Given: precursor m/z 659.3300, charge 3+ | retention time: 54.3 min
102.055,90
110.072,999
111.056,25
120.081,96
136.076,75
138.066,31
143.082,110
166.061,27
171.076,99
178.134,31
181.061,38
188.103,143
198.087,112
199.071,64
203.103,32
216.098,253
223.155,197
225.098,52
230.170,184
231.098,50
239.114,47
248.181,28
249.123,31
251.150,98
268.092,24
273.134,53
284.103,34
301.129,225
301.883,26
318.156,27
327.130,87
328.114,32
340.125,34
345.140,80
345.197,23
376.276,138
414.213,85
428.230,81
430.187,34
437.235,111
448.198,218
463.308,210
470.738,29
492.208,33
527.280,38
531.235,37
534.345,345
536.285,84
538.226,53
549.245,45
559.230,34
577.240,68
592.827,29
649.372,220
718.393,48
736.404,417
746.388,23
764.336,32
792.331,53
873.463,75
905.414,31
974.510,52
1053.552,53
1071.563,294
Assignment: NTEFYHIPTHSDASK(tmt)
ID confidence: 0.99
Modified residues: a TMT 6/10/11-plex tag on K15
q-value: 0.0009
Protein: PDZ and LIM domain protein 5 (Pdlim5, Q8CI51)
Taxon: Mus musculus
Peak assignments:
102.055,90 <immonium E>
110.072,999 <immonium H>
111.056,25 <n/a>
120.081,96 <immonium F>
136.076,75 <immonium Y>
138.066,31 <n/a>
143.082,110 <n/a>
166.061,27 <n/a>
171.076,99 <n/a>
178.134,31 <n/a>
181.061,38 <n/a>
188.103,143 <a2>
198.087,112 <b2-H2O>
199.071,64 <b2-NH3>
203.103,32 <TE-CO internal>
216.098,253 <b2>
223.155,197 <y2-H2O 2+>
225.098,52 <HS internal>
230.170,184 <cleaved tag>
231.098,50 <TE internal>
239.114,47 <TH internal>
248.181,28 <n/a>
249.123,31 <n/a>
251.150,98 <HI internal>
268.092,24 <n/a>
273.134,53 <YH-CO internal>
284.103,34 <n/a>
301.129,225 <YH internal>
301.883,26 <n/a>
318.156,27 <n/a>
327.130,87 <b3-H2O>
328.114,32 <b3-NH3>
340.125,34 <HSD internal>
345.140,80 <b3>
345.197,23 <n/a>
376.276,138 <y1>
414.213,85 <YHI internal>
428.230,81 <y6-H2O 2+>
430.187,34 <n/a>
437.235,111 <y6 2+>
448.198,218 <FYH internal>
463.308,210 <y2>
470.738,29 <n/a>
492.208,33 <b4>
527.280,38 <y8-H2O 2+>
531.235,37 <n/a>
534.345,345 <y3>
536.285,84 <y8 2+>
538.226,53 <PTHSD internal>
549.245,45 <n/a>
559.230,34 <n/a>
577.240,68 <EFYH internal>
592.827,29 <y9 2+>
649.372,220 <y4>
718.393,48 <y5-H2O>
736.404,417 <y5>
746.388,23 <n/a>
764.336,32 <a6>
792.331,53 <b6>
873.463,75 <y6>
905.414,31 <b7>
974.510,52 <y7>
1053.552,53 <y8-H2O>
1071.563,294 <y8>

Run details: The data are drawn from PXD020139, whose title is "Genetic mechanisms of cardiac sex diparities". The origin of the sample is Mus musculus. Experimental condition: material: heart; mixed conditions: sexes and strains or genotypes in one TMT set; fraction: 3. Enzyme: trypsin. Spectra were recorded on Q Exactive HF using HCD fragmentation.